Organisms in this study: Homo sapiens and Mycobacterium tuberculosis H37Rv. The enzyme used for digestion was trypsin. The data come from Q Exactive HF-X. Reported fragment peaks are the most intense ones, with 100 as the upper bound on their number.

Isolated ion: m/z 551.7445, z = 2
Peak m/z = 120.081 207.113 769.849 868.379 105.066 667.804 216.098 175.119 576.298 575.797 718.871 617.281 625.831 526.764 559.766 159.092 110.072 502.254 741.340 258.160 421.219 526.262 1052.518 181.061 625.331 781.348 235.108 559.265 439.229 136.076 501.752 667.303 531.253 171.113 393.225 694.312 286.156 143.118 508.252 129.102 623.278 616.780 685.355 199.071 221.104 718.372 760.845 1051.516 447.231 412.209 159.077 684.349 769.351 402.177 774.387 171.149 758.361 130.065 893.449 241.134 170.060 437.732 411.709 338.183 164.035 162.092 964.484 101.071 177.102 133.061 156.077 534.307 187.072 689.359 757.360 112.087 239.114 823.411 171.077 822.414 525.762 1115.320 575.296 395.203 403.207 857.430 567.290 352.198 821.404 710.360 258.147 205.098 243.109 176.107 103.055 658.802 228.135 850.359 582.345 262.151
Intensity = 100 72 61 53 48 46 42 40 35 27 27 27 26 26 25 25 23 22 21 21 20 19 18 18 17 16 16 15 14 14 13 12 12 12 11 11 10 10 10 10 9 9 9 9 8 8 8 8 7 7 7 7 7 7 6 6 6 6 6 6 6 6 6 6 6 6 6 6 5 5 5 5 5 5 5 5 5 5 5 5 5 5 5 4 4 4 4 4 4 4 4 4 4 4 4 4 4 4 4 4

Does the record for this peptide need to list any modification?
No, nothing to report.

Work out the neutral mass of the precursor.
The calculation (m/z − 1.00728) × 2 returns 1101.474 Da.

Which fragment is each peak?
imm. R-NH3 (112.087); imm. F (120.081); y1 (175.119); a2 (207.113); b2 (235.108); y3 (393.225); y4 (508.252); y5 (623.278); y6 (694.312); y7 (781.348); y8 (868.379)

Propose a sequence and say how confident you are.
SFSSADDFAR (prob. 0.99)

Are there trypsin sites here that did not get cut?
No, none.

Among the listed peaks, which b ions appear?
b2.

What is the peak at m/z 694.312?
m/z 694.312: y6, the last 6 residues (ADDFAR), charge 1+.

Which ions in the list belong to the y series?
y1, y3, y4, y5, y6, y7 and y8.